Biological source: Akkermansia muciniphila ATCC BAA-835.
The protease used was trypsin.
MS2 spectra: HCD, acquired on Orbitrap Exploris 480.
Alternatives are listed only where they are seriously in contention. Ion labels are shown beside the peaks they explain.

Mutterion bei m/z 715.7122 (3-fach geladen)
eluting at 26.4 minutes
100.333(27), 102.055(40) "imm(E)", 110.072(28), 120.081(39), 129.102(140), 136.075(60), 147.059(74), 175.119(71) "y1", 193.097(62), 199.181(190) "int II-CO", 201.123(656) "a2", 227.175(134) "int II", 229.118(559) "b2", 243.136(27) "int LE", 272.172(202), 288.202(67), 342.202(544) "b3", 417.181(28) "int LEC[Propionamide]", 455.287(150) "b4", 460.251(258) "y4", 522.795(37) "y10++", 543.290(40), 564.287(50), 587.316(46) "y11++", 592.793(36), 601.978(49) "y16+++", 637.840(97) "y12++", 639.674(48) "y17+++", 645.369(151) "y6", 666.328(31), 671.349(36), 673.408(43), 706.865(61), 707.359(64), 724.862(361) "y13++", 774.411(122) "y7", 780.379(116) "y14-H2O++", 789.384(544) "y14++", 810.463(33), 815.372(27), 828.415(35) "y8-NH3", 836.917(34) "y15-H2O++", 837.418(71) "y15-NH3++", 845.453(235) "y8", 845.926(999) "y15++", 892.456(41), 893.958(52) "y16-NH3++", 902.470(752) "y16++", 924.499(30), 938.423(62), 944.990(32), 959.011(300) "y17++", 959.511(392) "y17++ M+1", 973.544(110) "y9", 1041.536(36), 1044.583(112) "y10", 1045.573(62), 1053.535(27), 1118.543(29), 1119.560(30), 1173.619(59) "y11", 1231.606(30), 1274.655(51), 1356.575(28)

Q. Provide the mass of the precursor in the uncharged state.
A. 2144.115 Da [(m/z − 1.00728) × 3].

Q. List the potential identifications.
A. DIIILEC[Propionamide]TEAKAEGKPTSR
Chance of being right: 0.90